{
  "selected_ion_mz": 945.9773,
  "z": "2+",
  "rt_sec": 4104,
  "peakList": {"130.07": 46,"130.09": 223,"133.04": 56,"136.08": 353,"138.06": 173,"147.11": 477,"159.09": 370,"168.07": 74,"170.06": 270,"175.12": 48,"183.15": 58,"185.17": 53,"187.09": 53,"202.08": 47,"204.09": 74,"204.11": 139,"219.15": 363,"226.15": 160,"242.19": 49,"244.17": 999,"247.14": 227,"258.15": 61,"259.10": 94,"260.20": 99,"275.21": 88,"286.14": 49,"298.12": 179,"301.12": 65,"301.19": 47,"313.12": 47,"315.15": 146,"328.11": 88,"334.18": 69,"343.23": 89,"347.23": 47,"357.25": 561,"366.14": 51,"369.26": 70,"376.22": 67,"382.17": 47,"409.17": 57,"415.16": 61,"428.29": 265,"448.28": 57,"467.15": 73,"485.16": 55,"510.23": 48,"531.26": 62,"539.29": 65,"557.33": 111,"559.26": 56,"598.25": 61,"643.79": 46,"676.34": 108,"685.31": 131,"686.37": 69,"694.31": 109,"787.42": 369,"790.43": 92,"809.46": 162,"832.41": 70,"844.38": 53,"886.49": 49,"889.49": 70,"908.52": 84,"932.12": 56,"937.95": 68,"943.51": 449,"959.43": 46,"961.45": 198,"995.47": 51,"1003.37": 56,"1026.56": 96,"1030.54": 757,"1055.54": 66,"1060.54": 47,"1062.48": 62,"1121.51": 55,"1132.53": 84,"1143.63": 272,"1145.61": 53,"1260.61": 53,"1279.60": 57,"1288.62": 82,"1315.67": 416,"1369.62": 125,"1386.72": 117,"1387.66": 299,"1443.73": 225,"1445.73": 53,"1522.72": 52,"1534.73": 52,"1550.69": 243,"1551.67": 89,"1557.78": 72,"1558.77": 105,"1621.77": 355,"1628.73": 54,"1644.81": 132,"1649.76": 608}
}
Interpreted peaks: 147.11 is y1 +K; 260.20 is y2 +L; 357.25 is y3 +P; 428.29 is y4 +A; 557.33 is y5 +E; 686.37 is y6 +E; 787.42 is y7 +T; 886.49 is y8 +V; 943.51 is y9 +G; 1030.54 is y10 +S; 1143.63 is y11 +L; 1315.67 is y12 +D[Carbamidomethyl]; 1386.72 is y13 +A; 1443.73 is y14 +G; 1557.78 is y15 +N; 1644.81 is y16 +S; 247.14 is b2 +VF; 334.18 is b3 +S; 130.09 is y1-17; 242.19 is y2-18; 559.26 is b6-17; 844.38 is b8-17; 219.15 is a2; 258.15 is int. LSG; 259.10 is int. SNG; 301.12 is int. GAD[Carbamidomethyl]; 415.16 is int. NGAD[Carbamidomethyl]; 1558.77 is y15 isotope
Proposed sequence: VFSNGAD[Carbamidomethyl]LSGVTEEAPLK (strong)
Calculated mass: 1889.9371 Da
Precursor error: +1.6 ppm
Intensity explained: 41%
Backbone bonds with an ion: 16 of 17
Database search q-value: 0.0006
From protein: Alpha-1-antitrypsin (SERPINA1, P01009)
Observed mass: 1889.940 Da
Order not shown by the fragments: V1-F2

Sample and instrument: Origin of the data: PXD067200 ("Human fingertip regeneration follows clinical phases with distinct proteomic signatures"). This one is from Homo sapiens. Proteolysis: trypsin. Acquisition was done on Q Exactive HF.